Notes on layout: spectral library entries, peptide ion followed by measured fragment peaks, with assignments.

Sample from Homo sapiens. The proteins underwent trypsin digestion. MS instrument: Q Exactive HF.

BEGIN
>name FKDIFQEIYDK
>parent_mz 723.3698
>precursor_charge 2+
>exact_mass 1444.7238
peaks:
110.072:3
120.081:27 [immonium F]
129.103:100 [y1-H2O]
130.086:9 [y1-NH3]
136.076:10 [immonium Y]
147.113:11 [y1]
173.129:3
175.119:3
201.124:7
226.118:4
231.150:7
243.130:2
244.129:3 [y2-H2O]
258.108:3 [internal QE]
262.140:11 [y2]
272.124:4
276.138:3
276.171:15 [b2]
305.977:3
385.206:10
391.197:16 [b3]
405.179:10 [internal FQE]
419.764:2
425.203:21 [y3]
476.286:3
510.264:2
518.261:7 [internal IFQE]
532.285:2
538.286:10 [y4]
633.285:11
649.834:11 [y10(2+)]
667.326:8 [y5]
746.364:3
795.390:8 [y6]
908.446:2 [b7]
942.463:21 [y7]
1055.536:9 [y8]
1117.400:2
1170.571:29 [y9]
1217.614:2
END
Assignment confidence: 0.99

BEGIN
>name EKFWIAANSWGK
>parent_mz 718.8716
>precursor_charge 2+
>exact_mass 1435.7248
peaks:
102.055:4 [a1]
110.072:15
120.081:27 [immonium F]
129.102:100 [y1-H2O]
130.086:6 [y1-NH3]
136.076:17
144.081:25
147.113:6 [y1]
159.092:15 [immonium W]
171.149:21
175.119:8
185.129:4 [internal IA]
186.122:5 [y2-H2O]
199.108:5
204.133:9 [y2]
222.123:18
240.135:60 [b2-H2O]
258.145:8 [b2]
274.186:25
288.203:30
304.165:5
306.157:5 [internal FW-CO]
306.227:6
334.154:20 [internal FW]
344.820:5
362.109:5
369.192:9
387.201:7 [b3-H2O]
390.213:23 [y3]
405.214:44 [b3]
477.244:8 [y4]
545.289:7
591.072:4
591.286:19 [b4]
662.323:20 [y6]
733.364:55 [y7]
846.458:37 [b7]
963.519:8
1032.530:33 [y9]
1179.583:18 [y10]
END
Assignment confidence: 0.99